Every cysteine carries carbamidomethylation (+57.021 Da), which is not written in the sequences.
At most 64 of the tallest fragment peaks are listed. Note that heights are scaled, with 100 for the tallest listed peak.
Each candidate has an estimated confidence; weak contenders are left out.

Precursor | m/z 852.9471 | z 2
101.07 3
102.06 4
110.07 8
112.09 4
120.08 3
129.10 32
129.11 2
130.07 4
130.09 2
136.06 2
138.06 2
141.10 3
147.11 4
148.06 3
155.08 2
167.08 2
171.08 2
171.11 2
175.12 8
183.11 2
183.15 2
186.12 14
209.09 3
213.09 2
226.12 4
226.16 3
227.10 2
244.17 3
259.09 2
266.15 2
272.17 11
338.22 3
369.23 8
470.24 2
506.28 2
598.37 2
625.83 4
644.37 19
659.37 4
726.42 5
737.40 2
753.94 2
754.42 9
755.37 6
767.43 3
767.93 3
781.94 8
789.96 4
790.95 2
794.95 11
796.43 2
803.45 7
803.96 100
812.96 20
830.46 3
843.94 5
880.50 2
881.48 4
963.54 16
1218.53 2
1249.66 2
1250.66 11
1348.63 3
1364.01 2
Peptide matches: unassigned
Measured neutral mass: 1703.880 Da

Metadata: Sample origin: Homo sapiens. Data acquired on Q Exactive HF.